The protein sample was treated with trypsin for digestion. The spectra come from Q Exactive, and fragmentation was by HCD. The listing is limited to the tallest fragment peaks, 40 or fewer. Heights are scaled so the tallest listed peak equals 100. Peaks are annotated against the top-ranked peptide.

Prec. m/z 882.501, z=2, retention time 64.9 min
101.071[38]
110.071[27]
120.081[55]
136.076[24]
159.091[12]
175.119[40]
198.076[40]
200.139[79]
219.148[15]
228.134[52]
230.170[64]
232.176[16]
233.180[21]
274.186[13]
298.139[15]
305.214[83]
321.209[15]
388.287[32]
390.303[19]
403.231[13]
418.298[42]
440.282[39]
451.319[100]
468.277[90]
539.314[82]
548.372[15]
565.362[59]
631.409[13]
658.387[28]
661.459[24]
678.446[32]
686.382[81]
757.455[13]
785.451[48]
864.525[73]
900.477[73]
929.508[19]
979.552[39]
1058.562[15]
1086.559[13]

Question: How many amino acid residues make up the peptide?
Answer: Its length is 9 residues.

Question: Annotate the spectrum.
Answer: y1 451.32; y2 565.36; y3 678.45; y4 864.53; y5 979.55; b1 468.28; b2 539.31; b3 686.38; b4 785.45; b5 900.48; b6 1086.56; a1 440.28; a3 658.39; a4 757.46; a6 1058.56; int IN-CO 200.14; int IN 228.13; imm. F 120.08; imm. Y 136.08; imm. W 159.09; tag ion 305.21

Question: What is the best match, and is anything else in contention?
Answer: [TMTpro]-YAFVN[Deamidated]WINK[TMTpro] (confidence 0.99)

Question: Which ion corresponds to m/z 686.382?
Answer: You are looking at b3 at m/z 686.382, which corresponds to the first 3 residues (YAF), charge 1+.